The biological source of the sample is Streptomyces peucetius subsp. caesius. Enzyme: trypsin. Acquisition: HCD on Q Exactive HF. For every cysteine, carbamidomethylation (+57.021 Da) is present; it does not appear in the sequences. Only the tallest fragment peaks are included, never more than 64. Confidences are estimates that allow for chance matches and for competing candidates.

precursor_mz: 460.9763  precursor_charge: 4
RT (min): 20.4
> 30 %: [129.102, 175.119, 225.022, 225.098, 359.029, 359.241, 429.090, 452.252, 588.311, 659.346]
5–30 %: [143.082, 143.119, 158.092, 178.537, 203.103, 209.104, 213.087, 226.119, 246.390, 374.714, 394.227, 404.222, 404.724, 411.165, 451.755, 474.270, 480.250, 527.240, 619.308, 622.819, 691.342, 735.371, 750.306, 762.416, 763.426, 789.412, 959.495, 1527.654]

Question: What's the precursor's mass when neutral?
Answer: Neutral mass: 1839.876 Da; formula: (m/z − 1.00728) × 4.

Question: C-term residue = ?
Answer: Arginine (R)

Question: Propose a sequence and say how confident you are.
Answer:
#1 AATESHADVGDKANDAIR (high, 99%)

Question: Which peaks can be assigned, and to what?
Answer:
m/z 143.082: b2
m/z 158.092: y1-NH3
m/z 175.119: y1
m/z 226.119: b3-H2O
m/z 359.241: y3
m/z 394.227: y7++
m/z 411.165: int SHAD
m/z 474.270: y4
m/z 480.250: y9++
m/z 588.311: y5
m/z 622.819: y12++
m/z 659.346: y6
m/z 691.342: y13++
m/z 959.495: y9

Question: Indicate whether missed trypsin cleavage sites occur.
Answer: The enzyme failed to cut after K12, giving a count of 1.